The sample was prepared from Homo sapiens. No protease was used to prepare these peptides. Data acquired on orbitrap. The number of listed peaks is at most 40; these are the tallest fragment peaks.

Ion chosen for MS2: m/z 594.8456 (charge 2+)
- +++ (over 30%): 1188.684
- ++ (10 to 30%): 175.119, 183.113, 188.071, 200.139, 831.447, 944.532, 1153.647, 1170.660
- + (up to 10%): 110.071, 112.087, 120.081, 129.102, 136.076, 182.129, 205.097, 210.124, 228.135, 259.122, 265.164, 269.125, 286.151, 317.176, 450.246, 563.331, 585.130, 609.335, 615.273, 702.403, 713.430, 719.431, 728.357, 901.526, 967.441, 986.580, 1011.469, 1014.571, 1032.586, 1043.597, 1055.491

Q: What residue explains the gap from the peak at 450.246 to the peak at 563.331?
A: The residue mass of leucine or isoleucine (L/I) is 113.084, which matches the gap of 113.085.

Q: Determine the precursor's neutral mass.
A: It comes to 1187.677 Da, via (m/z − 1.00728) × 2.

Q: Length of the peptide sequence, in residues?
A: 9 amino acid residues.

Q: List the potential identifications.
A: QVLERLFQR 99%

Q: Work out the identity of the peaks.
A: parent = 1188.68 | y7-17 = 944.53 | a2 = 200.14 | y1 = 175.12 | y6-17 = 831.45 | imm(F) = 120.08 | y5 = 719.43 | y4 = 563.33 | b8 = 1014.57 | y3 = 450.25 | y8-17 = 1043.60 | b2 = 228.14 | y5-17 = 702.40 | a8 = 986.58 | b2-18 = 210.12 | y2-17 = 286.15 | imm(R-17) = 112.09 | b5-17 = 609.34